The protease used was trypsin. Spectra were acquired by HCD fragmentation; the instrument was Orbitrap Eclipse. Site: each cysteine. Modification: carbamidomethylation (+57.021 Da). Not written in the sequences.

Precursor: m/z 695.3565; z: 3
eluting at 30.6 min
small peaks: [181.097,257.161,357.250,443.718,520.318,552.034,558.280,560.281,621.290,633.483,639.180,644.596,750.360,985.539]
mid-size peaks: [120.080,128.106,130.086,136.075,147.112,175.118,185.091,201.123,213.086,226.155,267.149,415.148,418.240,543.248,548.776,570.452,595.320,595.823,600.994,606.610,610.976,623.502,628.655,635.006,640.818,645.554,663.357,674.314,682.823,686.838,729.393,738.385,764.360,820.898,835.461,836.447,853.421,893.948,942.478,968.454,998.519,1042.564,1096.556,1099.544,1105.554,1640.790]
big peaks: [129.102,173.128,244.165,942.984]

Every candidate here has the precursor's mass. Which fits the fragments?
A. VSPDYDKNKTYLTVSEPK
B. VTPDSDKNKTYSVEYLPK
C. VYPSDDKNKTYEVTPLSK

VTPDSDKNKTYSVEYLPK (B).

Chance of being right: 99%
Ions assigned:
244.165 → y(2)+
173.128 → a(2)+
129.102 → y(1)-H2O+
942.984 → y(16)++ isotope
201.123 → b(2)+
628.655 → y(16)+++
942.478 → y(16)++
968.454 → b(9)-NH3+
136.075 → imm Y
147.112 → y(1)+
226.155 → y(2)-H2O+
836.447 → y(14)++
835.461 → y(7)+
893.948 → y(15)++
998.519 → y(8)+
415.148 → internal-PDSD
418.240 → y(7)++
130.086 → y(1)-NH3+
357.250 → y(3)+
520.318 → y(4)+